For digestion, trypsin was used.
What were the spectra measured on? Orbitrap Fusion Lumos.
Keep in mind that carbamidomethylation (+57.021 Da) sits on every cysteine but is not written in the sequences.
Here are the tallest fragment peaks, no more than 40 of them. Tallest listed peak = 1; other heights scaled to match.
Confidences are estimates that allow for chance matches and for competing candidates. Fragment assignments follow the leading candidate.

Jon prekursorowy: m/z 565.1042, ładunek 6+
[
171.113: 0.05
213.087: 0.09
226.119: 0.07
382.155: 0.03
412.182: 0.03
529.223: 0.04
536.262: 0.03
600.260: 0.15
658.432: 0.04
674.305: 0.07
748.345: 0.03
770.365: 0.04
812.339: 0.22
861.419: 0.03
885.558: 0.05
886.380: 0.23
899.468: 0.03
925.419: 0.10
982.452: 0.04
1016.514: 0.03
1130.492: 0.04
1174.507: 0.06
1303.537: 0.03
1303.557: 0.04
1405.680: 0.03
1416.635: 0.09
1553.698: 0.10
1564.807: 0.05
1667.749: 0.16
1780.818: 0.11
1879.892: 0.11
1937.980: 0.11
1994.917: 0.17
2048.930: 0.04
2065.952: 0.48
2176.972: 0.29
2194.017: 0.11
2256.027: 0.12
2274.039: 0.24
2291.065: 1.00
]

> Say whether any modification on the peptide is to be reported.
Yes. Modification entry: oxidation on M5.

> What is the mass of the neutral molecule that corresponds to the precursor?
First m/z − 1.00728, then × 6: 3384.582 Da.

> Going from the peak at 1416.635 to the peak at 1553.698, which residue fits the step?
The two peaks differ by 137.063; this matches histidine (H), residue mass 137.059.

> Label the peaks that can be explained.
ion	m/z
y5	674.305
y7	886.380
y9	1174.507
y10	1303.557
y11	1416.635
y12	1553.698
y13	1667.749
y14	1780.818
y15	1879.892
y16	1994.917
y17	2065.952
y18	2194.017
y19	2291.065
b2	171.113
b7	770.365
b9	982.452
y17-NH3	2048.930
y18-NH3	2176.972
y19-NH3	2274.039
PD internal	213.087
PQ internal	226.119
PHM[+15.9949] internal	382.155
PQAD internal	412.182
PHM[+15.9949]F internal	529.223
PHM[+15.9949]FA internal	600.260

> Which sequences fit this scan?
AVPHM[+15.9949]FAPDIPQADVINHLECKPDTTHCR
Match confidence: 0.99

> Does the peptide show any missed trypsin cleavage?
There are none.

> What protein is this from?
Uncharacterized protein (g.25157, A0A1B6EMT4, Cuerna arida), residues 61 to 89.

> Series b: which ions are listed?
b2, b7 and b9.